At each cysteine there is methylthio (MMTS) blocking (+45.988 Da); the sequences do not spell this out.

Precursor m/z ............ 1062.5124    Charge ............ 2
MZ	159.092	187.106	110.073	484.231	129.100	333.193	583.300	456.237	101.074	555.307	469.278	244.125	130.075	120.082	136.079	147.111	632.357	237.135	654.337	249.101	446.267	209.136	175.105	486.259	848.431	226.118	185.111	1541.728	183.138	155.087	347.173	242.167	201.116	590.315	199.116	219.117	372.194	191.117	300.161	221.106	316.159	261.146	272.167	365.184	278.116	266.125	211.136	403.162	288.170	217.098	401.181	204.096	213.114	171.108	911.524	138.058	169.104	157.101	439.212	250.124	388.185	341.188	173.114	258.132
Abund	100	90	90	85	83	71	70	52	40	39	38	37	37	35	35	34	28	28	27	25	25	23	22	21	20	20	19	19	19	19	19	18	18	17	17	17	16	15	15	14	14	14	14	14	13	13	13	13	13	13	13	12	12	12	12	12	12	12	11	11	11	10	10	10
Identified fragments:
m/z 147.111: y1
m/z 333.193: y2
m/z 632.357: y4
m/z 848.431: y6
m/z 1541.728: y13
m/z 347.173: b3
m/z 484.231: b4
m/z 583.300: b5
m/z 654.337: b6
m/z 191.117: a2
m/z 456.237: a4
m/z 555.307: a5
m/z 403.162: internal SEW
m/z 110.073: immonium H
m/z 120.082: immonium F
m/z 136.079: immonium Y
m/z 159.092: immonium W
Assignment: AFQHVASYDSAVSEWLWK
Match confidence: confident, 99%
Other candidates: -
Monoisotopic mass: 2123.0112 Da; Precursor error: -0.5 ppm; Explained intensity: 44%; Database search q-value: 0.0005; Stretches of unproven order: A1-Q3, S7-V12, S13-E14, W15-L16

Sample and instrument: Organism(s): Solanum tuberosum. Conditions of this sample: material: tuber tissue. Protein cleavage by trypsin. The mass spectrometer used for acquisition was Q Exactive.